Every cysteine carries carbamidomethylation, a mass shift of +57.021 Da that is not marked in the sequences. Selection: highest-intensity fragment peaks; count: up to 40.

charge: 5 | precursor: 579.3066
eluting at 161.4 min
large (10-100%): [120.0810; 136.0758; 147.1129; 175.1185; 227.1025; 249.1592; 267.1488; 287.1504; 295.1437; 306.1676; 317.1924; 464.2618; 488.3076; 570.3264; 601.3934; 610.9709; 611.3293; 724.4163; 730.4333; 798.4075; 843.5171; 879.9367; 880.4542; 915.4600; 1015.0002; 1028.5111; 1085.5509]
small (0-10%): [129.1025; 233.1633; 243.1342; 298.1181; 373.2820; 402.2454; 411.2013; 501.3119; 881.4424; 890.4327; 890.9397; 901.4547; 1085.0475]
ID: YLYEVARRHPYFYAPELLFFAAR
Reliability: fairly confident, 90%
Calculated monoisotopic mass: 2891.4911 Da; Precursor error: +1.9 ppm; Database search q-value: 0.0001; Neutral mass: 2891.497 Da; Stretches of unproven order: Y1-F12, P15-E16
Fragment matches: 175.1185 = y1, 317.1924 = y3, 464.2618 = y4, 611.3293 = y5, 306.1676 = y5^2, 724.4163 = y6, 798.4075 = b12^2, 879.9367 = b13^2, 915.4600 = b14^2, 1028.5111 = b16^2, 1085.0475 = b17^2, 249.1592 = a2, 227.1025 = int. PE, 243.1342 = int. EL, 267.1488 = int. FF-28, 295.1437 = int. FF, 120.0810 = immonium F, 136.0758 = immonium Y

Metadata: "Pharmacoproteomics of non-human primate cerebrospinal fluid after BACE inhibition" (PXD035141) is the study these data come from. The sample material stems from Macaca mulatta. The sample was digested using trypsin. Mass spectrometer Q Exactive, fragmentation HCD.